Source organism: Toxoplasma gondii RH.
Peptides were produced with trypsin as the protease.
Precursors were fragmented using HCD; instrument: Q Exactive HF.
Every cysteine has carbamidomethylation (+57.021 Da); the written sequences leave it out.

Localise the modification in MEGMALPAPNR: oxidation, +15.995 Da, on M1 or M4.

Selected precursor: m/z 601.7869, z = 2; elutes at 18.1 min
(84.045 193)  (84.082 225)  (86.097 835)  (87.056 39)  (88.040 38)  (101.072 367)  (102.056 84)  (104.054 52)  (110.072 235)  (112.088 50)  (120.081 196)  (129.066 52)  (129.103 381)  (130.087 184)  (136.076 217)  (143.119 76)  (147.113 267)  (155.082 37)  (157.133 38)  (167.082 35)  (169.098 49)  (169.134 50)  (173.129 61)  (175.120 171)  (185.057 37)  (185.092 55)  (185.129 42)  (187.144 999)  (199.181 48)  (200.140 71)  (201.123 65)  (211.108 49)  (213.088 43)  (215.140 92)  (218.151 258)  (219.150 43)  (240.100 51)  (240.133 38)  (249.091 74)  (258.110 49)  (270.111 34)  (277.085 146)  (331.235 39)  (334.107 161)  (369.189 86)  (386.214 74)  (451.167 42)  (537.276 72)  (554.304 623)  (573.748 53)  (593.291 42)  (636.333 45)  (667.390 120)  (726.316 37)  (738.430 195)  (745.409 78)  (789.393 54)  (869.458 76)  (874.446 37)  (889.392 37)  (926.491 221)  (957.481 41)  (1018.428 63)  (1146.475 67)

Fits M1, not M4: b2+ at 277.085, b3+ at 334.107 and y9+ at 926.491. It is on M1, making the peptide M(+15.99)EGMALPAPNR.

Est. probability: 99%
Fragment ions:
- y1+, 175.120
- y3+, 386.214
- y5+, 554.304
- y6+, 667.390
- y7+, 738.430
- y8+, 869.458
- y9+, 926.491
- b2+, 277.085
- b3+, 334.107
- y3-NH3+, 369.189
- y5-NH3+, 537.276
- b2-CH4SO+, 213.088
- a2+, 249.091
- Imm-E-H2O, 84.045
- Imm-L/I, 86.097
- Imm-N, 87.056
- Imm-E, 102.056
- Imm-M, 104.054
- Imm-R-NH3, 112.088